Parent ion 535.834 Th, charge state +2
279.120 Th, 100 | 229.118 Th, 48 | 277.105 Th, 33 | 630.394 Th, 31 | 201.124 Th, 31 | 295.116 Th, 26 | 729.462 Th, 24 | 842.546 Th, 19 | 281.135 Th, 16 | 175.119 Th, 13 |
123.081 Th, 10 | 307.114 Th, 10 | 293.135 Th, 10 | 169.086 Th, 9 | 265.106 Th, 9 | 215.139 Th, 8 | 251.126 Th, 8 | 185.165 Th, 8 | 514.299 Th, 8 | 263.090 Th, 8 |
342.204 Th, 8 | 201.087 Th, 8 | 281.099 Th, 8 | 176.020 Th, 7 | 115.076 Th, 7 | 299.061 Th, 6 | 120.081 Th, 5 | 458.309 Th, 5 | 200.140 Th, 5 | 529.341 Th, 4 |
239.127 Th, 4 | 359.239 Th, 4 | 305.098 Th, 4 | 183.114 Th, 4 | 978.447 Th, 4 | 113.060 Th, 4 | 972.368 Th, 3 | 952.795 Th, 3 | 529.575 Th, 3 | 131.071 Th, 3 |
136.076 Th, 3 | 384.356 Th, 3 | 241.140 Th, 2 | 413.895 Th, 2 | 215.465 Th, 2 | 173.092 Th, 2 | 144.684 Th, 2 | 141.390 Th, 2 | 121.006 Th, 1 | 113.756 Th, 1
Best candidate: VEIVTAVIAR
P(correct): 99%
PTMs: none | Explained intensity: 34% | Taxon: Synechococcus elongatus | Neutral mass: 1069.653 Da | Stretches of unproven order: V1-E2, I8-A9
Assignments:
mz,ion
175.119,y1
359.239,y3
458.309,y4
529.341,y5
630.394,y6
729.462,y7
842.546,y8
229.118,b2
342.204,b3
201.124,a2

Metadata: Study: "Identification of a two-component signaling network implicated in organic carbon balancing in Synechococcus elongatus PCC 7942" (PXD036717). Sample source (organism): Synechococcus elongatus PCC 7942 = FACHB-805. The study looks for two-component signaling proteins in Synechococcus elongatus PCC 7942 that may sense sugar or energy status, using a strain engineered to export sucrose (CscB-SPS). Proximity labeling with APEX2 fused to RpaA, CikB, ManS or NblS mapped the protein interactors of each factor against the parent strain without the fusion. The runs here are combined search outputs for each bait-versus-control comparison. Sample conditions: strain: PCC 7942; material: cells; genotype: sucrose export strain (CscB-SPS); extract: streptavidin-enriched biotinylated proteins; comparison: ManS-APEX2 bait versus parent strain without fusion. The protein sample was treated with trypsin for digestion. Spectra were acquired on Q Exactive. Processing: isotope clusters collapsed and converted to charge 1; other peaks left as measured.